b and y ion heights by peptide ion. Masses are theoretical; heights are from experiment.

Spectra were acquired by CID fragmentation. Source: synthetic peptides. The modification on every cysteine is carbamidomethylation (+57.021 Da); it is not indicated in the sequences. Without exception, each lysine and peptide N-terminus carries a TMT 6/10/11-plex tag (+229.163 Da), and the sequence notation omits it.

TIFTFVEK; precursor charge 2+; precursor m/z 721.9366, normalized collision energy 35
<peaks>
331.218/61% b1
376.276/100% y1
426.755/11% y5^2
444.302/62% b2
500.289/1% y6^2
505.318/60% y2
556.831/1% y7^2
591.370/54% b3
604.387/49% y3
692.418/44% b4
751.455/53% y4
839.486/36% b5
852.503/71% y5
938.555/35% b6
999.571/93% y6
1067.597/45% b7
1112.655/40% y7
</peaks>

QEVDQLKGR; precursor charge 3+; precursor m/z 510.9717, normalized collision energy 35
<peaks>
175.119/3% y1
232.140/1% y2
295.203/1% y3^2
351.745/3% y4^2
358.229/5% b1
415.774/100% y5^2
473.288/17% y6^2
487.271/16% b2
522.822/13% y7^2
586.340/6% b3
587.343/8% y8^2
589.398/2% y3
650.387/11% b7^2
678.898/17% b8^2
701.367/67% b4
702.482/22% y4
829.425/3% b5
830.541/2% y5
</peaks>

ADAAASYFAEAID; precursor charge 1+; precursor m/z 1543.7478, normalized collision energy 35
<peaks>
487.271/6% b3
558.308/12% b4
629.346/18% b5
716.378/20% b6
879.441/23% b7
1026.509/43% b8
1097.547/40% b9
1226.589/74% b10
1297.626/100% b11
1410.710/75% b12
</peaks>